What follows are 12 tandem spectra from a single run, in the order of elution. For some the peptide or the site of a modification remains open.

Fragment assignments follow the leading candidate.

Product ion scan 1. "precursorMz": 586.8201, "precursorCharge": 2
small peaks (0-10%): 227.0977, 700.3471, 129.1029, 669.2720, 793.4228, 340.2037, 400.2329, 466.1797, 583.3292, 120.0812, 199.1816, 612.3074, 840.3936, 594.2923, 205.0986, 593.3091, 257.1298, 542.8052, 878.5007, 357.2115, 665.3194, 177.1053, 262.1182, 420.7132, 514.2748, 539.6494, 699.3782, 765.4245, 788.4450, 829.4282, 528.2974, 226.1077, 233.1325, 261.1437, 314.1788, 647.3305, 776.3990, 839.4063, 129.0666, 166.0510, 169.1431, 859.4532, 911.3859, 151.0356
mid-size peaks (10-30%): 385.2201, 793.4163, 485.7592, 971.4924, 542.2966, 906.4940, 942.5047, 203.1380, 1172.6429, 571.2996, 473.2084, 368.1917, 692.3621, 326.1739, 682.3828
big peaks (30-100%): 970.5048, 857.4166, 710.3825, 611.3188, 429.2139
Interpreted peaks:
203.1380: y2 +IA
859.4532: y8
314.1788: b3 +KGQ
385.2201: b4 +A
611.3188: b6 +PE
710.3825: b7 +V
857.4166: b8 +M(ox)
429.2139: b8²⁺
970.5048: b9 +I
485.7592: b9²⁺
542.2966: b10²⁺ +I
368.1917: b4-NH3
593.3091: b6-H2O
594.2923: b6-NH3
692.3621: b7-H2O
793.4228: b8-CH4SO
839.4063: b8-H2O
840.3936: b8-NH3
682.3828: a7
829.4282: a8
942.5047: a9
473.2084: internal PEVM(ox)
699.3782: internal PEVM(ox)II
Suggested sequence: KGQAPEVM(ox)IIA (0.99)
Modifications: oxidation on M8; Theoretical neutral mass: 1171.6271 Da; Cleavage: one end was not made by the enzyme

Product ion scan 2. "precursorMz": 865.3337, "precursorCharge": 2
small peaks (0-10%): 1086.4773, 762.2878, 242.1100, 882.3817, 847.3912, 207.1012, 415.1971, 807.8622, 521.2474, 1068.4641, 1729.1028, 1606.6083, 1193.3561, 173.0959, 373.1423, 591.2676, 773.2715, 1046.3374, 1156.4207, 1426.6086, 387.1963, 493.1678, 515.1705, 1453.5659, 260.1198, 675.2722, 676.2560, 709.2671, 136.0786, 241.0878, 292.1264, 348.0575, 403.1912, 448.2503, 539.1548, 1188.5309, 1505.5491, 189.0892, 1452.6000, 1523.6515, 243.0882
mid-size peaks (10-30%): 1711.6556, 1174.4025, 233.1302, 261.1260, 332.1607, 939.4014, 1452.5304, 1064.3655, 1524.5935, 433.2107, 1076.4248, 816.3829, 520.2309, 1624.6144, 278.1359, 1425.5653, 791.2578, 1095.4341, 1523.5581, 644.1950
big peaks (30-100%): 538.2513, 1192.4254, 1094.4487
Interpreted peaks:
207.1012: y2 +TS
278.1359: y3 +A
538.2513: y5 +PY
882.3817: y9
939.4014: y10 +G
1086.4773: y11 +F
644.1950: b6
791.2578: b7 +F
1064.3655: b10 +GSE
1192.4254: b12 +GA
1452.5304: b14 +PY
1523.5581: b15 +A
1624.6144: b16 +T
189.0892: y2-H2O
260.1198: y3-H2O
520.2309: y5-H2O
591.2676: y6-H2O
1068.4641: y11-H2O
539.1548: b5-H2O
1046.3374: b10-H2O
1094.4487: b12-H3PO4
1174.4025: b12-H2O
1425.5653: b15-H3PO4
1505.5491: b15-H2O
1606.6083: b16-H2O
233.1302: internal PY-CO
261.1260: internal PY
332.1607: internal APY
433.2107: internal PYAT
136.0786: Y immonium
Suggested sequence: TNS(ph)SSSFGSEGAPYATS (0.30) or TNSS(ph)SSFGSEGAPYATS (0.30) or TNSSS(ph)SFGSEGAPYATS (0.20) or T(ph)NSSSSFGSEGAPYATS (0.15)

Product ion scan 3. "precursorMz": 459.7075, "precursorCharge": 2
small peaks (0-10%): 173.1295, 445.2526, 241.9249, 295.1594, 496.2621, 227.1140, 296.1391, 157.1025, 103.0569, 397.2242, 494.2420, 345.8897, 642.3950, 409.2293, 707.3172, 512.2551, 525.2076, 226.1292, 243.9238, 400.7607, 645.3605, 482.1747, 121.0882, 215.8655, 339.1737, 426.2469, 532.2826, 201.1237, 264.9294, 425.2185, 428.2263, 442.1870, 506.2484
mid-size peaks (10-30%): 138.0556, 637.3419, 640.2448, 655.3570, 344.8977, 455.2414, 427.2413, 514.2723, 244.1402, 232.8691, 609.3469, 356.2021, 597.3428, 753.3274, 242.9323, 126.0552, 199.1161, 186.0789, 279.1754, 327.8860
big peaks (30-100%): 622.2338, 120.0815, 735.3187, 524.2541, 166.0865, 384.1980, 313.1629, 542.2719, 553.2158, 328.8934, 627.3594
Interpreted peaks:
166.0865: y1 +F
244.1402: b2 +RS
482.1747: b4 +S(ph)A
553.2158: b5 +A
640.2448: b6 +S
753.3274: b7 +L
226.1292: b2-H2O
227.1140: b2-NH3
313.1629: b3-H3PO4
384.1980: b4-H3PO4
455.2414: b5-H3PO4
542.2719: b6-H3PO4
622.2338: b6-H2O
655.3570: b7-H3PO4
735.3187: b7-H2O
173.1295: internal SL-CO
201.1237: internal SL
120.0815: F immonium
Suggested sequence: RSS(ph)AASLF (0.45) or RSS(ph)AASIF (0.45) or RS(ph)SAASLF (0.05)

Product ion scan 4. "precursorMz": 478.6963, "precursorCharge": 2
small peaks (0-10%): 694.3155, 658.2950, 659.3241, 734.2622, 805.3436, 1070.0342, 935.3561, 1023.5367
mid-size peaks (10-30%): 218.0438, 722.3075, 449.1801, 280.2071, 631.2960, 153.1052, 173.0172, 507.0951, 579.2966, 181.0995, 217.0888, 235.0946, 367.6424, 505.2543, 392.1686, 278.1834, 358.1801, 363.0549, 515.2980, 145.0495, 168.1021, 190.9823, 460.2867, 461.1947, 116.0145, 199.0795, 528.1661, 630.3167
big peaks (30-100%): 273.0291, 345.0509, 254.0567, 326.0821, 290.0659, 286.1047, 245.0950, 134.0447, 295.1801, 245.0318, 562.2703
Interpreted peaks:
134.0447: y1 +D
235.0946: y2 +T
358.1801: b3 +LPM(ox)
505.2543: b4 +F
562.2703: b5 +G
722.3075: b6 +C(cam)
805.3436: b7-H2O
Suggested sequence: LPM(ox)FGC(cam)TD (0.80)

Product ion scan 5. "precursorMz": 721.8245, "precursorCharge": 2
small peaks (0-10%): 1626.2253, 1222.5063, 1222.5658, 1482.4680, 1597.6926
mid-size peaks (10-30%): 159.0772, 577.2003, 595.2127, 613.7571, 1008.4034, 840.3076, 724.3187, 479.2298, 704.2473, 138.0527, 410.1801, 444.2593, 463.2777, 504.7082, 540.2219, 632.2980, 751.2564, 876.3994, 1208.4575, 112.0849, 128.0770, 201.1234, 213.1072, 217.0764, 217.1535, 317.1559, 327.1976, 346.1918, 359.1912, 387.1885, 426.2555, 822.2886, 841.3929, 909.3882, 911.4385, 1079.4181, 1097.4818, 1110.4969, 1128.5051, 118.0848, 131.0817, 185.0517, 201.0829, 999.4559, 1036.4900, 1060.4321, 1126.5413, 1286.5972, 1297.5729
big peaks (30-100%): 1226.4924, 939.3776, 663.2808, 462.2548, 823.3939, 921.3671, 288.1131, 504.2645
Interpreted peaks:
118.0848: y1 +V
217.1535: y2 +V
346.1918: y3 +E
504.2645: y5 +SA
159.0772: b2 +AS
595.2127: b6
840.3076: b9 +SSA
939.3776: b10 +V
1226.4924: b13 +SAE
577.2003: b6-H2O
751.2564: b8-H2O
822.2886: b9-H2O
841.3929: b10-H3PO4
921.3671: b10-H2O
1008.4034: b11-H2O
999.4559: b12-H3PO4
1128.5051: b13-H3PO4
131.0817: a2
387.1885: internal VSAE
Suggested sequence: ASS(ph)PTASSAVSAEVV (0.85) or ASSPT(ph)ASSAVSAEVV (0.05) or AS(ph)SPTASSAVSAEVV (0.05)
Modifications: phosphorylation on S3; Theoretical neutral mass: 1441.6338 Da; Cleavage: one end was not made by the enzyme

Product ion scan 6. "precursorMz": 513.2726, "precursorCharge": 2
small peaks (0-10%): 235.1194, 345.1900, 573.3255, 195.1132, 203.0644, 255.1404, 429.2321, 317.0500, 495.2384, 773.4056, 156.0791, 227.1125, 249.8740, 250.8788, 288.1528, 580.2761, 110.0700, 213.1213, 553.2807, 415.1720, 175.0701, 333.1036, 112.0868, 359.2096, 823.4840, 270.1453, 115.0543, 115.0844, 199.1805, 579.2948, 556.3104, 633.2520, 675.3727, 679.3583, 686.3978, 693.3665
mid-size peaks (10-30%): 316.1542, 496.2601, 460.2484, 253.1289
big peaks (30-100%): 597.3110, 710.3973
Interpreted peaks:
156.0791: y1 +H
253.1289: y2 +P
496.2601: y4 +SR
597.3110: y5 +T
710.3973: y6 +I
823.4840: y7 +L
203.0644: b2 +SD
316.1542: b3 +L
429.2321: b4 +I
773.4056: b7 +TSR
235.1194: y2-H2O
579.2948: y5-H2O
580.2761: y5-NH3
693.3665: y6-NH3
175.0701: a2
288.1528: a3
345.1900: internal TSR
110.0700: H immonium
112.0868: R-NH3 immonium
Suggested sequence: SDLITSRPH (0.99)
Modifications: none; Theoretical neutral mass: 1024.5302 Da; Cleavage: one end was not made by the enzyme

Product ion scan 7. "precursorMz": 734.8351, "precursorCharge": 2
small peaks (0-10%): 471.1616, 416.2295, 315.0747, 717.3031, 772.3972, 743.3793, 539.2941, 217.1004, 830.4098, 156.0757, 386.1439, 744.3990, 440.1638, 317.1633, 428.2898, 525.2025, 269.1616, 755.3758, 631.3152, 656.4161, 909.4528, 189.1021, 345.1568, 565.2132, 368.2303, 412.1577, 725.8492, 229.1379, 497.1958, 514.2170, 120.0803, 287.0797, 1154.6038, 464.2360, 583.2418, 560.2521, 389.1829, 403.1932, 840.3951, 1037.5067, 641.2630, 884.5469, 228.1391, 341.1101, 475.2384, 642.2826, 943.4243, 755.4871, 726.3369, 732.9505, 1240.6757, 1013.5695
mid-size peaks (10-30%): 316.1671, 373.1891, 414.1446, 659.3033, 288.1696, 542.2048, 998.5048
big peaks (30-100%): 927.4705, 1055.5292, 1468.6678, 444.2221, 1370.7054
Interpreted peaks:
156.0757: y1 +H
269.1616: y2 +L
368.2303: y3 +V
539.2941: y5 +GN
743.3793: y7 +GF
830.4098: y8 +S
927.4705: y9 +P
464.2360: y9²⁺
998.5048: y10 +A
1055.5292: y11 +G
1154.6038: y12 +V
315.0747: b2 +S(ph)F
414.1446: b3 +V
471.1616: b4 +G
542.2048: b5 +A
909.4528: y9-H2O
1037.5067: y11-H2O
217.1004: b2-H3PO4
316.1671: b3-H3PO4
373.1891: b4-H3PO4
444.2221: b5-H3PO4
287.0797: a2
386.1439: a3
1468.6678: prec
389.1829: internal PSGF
120.0803: F immonium
Suggested sequence: S(ph)FVGAPSGFGNVLH (0.99)
Modifications: phosphorylation on S1; Theoretical neutral mass: 1467.6548 Da; Cleavage: one end was not made by the enzyme

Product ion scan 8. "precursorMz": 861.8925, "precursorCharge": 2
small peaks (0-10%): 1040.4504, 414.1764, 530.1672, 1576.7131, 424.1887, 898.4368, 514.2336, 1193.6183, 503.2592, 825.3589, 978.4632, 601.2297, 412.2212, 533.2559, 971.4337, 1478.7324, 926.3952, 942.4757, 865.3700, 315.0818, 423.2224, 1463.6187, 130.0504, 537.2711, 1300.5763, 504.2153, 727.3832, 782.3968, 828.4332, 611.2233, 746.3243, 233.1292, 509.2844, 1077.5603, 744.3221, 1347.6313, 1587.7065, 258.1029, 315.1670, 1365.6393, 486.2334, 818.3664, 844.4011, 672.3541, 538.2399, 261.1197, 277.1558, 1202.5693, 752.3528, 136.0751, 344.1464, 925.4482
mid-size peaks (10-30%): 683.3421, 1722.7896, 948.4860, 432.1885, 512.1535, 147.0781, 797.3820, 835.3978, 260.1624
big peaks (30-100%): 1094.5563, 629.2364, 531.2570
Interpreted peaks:
147.0781: y1 +Q
260.1624: y2 +I
423.2224: y3 +Y
683.3421: y5 +PY
797.3820: y6 +N
898.4368: y7 +T
1094.5563: y9 +PV
1193.6183: y10 +V
530.1672: b4
629.2364: b5 +V
825.3589: b7 +PV
926.3952: b8 +T
1040.4504: b9 +N
1300.5763: b11 +PY
1463.6187: b12 +Y
1576.7131: b13 +I
130.0504: y1-NH3
432.1885: b4-H3PO4
512.1535: b4-H2O
531.2570: b5-H3PO4
611.2233: b5-H2O
727.3832: b7-H3PO4
828.4332: b8-H3PO4
942.4757: b9-H3PO4
1202.5693: b11-H3PO4
1365.6393: b12-H3PO4
1478.7324: b13-H3PO4
1722.7896: prec
277.1558: internal YI
315.1670: internal SQV
412.2212: internal SQVP
424.1887: internal PYY
537.2711: internal PYYI
136.0751: Y immonium
Suggested sequence: S(ph)FSQVPVTNPYYIQ (0.80) or SFS(ph)QVPVTNPYYIQ (0.20)

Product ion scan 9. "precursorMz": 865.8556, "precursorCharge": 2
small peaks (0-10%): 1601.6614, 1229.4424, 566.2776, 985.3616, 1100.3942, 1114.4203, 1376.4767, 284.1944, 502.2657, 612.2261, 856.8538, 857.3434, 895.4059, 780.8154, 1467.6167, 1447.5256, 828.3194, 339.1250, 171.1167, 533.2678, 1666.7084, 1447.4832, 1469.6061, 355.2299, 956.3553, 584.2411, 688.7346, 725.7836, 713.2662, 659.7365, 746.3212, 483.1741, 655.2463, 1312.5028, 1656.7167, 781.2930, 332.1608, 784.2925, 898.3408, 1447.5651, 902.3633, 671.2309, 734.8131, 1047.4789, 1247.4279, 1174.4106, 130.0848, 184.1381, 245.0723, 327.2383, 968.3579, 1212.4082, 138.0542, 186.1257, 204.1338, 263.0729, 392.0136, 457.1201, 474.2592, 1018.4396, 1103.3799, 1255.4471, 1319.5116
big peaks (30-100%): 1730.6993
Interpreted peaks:
204.1338: y2 +GK
713.2662: y4 +TC(gsh)
784.2925: y5 +A
898.3408: y6 +N
985.3616: y7 +S
1114.4203: y8 +E
1229.4424: y9 +D
1376.4767: y10 +M(ox)
688.7346: y10²⁺
1447.5256: y11 +A
780.8154: y12²⁺ +L
284.1944: b3 +GIL
355.2299: b4 +A
502.2657: b5 +M(ox)
1018.4396: b10
130.0848: y1-NH3
968.3579: y7-NH3
1212.4082: y9-NH3
327.2383: a4
856.8538: prec-H2O²⁺
857.3434: prec-NH3²⁺
1730.6993: prec
332.1608: internal LAM(ox)
Suggested sequence: GILAM(ox)DESNATC(gsh)GK (0.90)
Modifications: oxidation on M5 and glutathionylation on C12; Theoretical neutral mass: 1729.6957 Da

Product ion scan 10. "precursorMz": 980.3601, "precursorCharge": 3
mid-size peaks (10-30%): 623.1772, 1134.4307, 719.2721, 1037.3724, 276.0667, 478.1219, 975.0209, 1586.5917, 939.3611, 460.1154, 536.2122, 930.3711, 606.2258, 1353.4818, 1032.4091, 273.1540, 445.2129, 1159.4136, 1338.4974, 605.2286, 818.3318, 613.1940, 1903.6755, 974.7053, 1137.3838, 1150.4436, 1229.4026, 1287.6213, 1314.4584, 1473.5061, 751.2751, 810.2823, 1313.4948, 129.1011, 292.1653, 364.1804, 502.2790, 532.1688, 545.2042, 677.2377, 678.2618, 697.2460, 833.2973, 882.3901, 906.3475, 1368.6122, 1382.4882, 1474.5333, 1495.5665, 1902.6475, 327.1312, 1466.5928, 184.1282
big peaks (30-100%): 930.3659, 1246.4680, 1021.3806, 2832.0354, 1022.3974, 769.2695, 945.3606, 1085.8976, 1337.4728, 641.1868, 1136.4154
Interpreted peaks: no assignments
Suggested sequence: unknown

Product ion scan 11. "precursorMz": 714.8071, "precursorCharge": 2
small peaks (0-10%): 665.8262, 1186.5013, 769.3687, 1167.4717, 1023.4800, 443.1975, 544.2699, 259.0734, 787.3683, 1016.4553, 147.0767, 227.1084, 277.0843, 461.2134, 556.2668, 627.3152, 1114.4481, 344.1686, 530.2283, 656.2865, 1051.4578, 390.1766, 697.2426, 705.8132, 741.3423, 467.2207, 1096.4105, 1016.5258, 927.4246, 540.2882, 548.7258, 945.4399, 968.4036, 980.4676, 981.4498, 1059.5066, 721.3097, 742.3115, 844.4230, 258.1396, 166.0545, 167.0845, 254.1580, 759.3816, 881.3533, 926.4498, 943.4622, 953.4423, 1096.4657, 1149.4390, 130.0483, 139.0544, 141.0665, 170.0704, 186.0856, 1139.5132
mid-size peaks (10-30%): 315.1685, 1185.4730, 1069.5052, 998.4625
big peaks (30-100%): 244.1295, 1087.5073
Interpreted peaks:
147.0767: y1 +Q
244.1295: y2 +P
315.1685: y3 +A
544.2699: y6 +GTA
968.4036: y10
277.0843: b2 +EM(ox)
390.1766: b3 +L
461.2134: b4 +A
1114.4481: b11
1185.4730: b12 +A
130.0483: y1-NH3
259.0734: b2-H2O
443.1975: b4-H2O
530.2283: b5-H2O
787.3683: b8-H3PO4
945.4399: b10-H3PO4
1016.4553: b11-H3PO4
1087.5073: b12-H3PO4
1167.4717: b12-H2O
665.8262: prec-H3PO4²⁺
705.8132: prec-H2O²⁺
Suggested sequence: EM(ox)LASGS(ph)IGTAAPQ (0.55) or EM(ox)LAS(ph)GSIGTAAPQ (0.45)

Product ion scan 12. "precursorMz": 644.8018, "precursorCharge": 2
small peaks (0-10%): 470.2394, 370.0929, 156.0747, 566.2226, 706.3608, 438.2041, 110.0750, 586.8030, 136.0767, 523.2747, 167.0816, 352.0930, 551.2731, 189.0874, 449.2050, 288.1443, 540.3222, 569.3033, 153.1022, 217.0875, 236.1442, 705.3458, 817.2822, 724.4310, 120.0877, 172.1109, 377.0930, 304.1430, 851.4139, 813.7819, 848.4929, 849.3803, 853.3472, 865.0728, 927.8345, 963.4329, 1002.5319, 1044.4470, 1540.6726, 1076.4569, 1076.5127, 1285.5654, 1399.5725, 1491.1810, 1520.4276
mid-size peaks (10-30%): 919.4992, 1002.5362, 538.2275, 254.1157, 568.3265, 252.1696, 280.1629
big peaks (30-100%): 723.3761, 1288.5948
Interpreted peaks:
156.0747: y1 +H
470.2394: y4 +SNL
569.3033: y5 +V
723.3761: y7 +PG
919.4992: y9 +PV
189.0874: b2 +ST
566.2226: b5 +T(ph)PV
706.3608: y7-NH3
1002.5362: y10-H3PO4
352.0930: b3-H2O
538.2275: a5
1288.5948: prec
Suggested sequence: STT(ph)PVPGVSNLH (0.98)
Modifications: phosphorylation on T3; Theoretical neutral mass: 1287.5860 Da; Cleavage: one end was not made by the enzyme

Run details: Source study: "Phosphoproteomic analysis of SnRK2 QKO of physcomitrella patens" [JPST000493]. Sample details: organism: Physcomitrella patens. The digestion used trypsin. Measurements were performed with TripleTOF 5600 as the instrument.